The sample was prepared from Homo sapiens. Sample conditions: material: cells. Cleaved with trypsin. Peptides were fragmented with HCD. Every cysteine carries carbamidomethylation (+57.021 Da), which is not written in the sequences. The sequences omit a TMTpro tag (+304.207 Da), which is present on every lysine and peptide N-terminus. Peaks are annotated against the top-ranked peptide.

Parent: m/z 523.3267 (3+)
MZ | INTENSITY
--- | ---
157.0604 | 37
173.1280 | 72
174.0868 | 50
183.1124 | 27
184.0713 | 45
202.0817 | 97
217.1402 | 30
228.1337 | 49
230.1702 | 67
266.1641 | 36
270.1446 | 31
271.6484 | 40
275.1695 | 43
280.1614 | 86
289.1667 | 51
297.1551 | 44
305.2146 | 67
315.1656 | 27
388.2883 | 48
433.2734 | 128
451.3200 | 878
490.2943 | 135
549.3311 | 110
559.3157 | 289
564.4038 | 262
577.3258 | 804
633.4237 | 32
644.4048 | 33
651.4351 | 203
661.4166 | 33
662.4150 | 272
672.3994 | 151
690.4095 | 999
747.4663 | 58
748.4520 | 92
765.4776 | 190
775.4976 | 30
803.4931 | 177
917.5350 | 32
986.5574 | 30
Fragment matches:
mz,ion
451.32,y1 +K
564.40,y2 +L
651.44,y3 +S
765.48,y4 +N
433.27,b1 +Q
490.29,b2 +G
577.33,b3 +S
690.41,b4 +L
803.49,b5 +I
917.54,b6 +N
633.42,y3-18
747.47,y4-18
748.45,y4-17
559.32,b3-18
672.40,b4-18
986.56,b7-18
549.33,a3
662.42,a4
775.50,a5
174.09,internal NS-28
184.07,internal NS-18
202.08,internal NS
228.13,internal IN
297.16,internal INS-18
315.17,internal INS
305.21,tag ion
Peptide candidates:
1. QGSLINSLK: 90%
Formula: C57[13C]14H124N14[15N]4O20
Calculated monoisotopic mass: 1566.9590 Da
Precursor error: -0.5 ppm
Intensity explained: 89%
Precursor neutral mass: 1566.958 Da
Order taken from the database: none